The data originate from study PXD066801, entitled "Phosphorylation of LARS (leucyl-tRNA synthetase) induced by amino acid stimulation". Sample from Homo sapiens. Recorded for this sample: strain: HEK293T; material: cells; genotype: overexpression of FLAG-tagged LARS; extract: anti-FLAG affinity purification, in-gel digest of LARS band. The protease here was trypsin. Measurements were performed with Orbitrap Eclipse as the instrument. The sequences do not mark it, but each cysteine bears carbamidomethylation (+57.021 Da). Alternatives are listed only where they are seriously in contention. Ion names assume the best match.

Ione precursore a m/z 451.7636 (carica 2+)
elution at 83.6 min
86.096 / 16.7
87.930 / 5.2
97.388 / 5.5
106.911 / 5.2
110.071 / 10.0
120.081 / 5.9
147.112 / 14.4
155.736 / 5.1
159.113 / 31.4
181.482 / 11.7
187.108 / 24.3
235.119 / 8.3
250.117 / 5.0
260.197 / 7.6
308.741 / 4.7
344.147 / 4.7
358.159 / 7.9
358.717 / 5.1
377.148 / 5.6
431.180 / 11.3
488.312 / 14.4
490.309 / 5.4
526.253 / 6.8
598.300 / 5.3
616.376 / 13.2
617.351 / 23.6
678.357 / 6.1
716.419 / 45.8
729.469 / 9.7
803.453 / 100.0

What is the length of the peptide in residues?
Length: 8 residues.

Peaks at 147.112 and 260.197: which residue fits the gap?
Gap: 113.085 | Match: leucine or isoleucine (L/I) | Residue mass: 113.084

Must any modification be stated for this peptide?
None.

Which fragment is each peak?
* 147.112 = y1
* 260.197 = y2
* 488.312 = y4
* 617.351 = y5
* 716.419 = y6
* 358.717 = y6++
* 803.453 = y7
* 187.108 = b2
* 159.113 = a2
* 344.147 = int. VED
* 358.159 = int. EDL
* 431.180 = int. SVED
* 86.096 = immonium L/I

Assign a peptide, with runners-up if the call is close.
1. VSVEDLLK: 99%

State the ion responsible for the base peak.
That peak, m/z 803.453, is y7: the last 7 residues (SVEDLLK), charge 1+.

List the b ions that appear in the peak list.
b2.

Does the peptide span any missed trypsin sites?
Zero.

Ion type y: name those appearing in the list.
y1, y2, y4, y5, y6 and y7.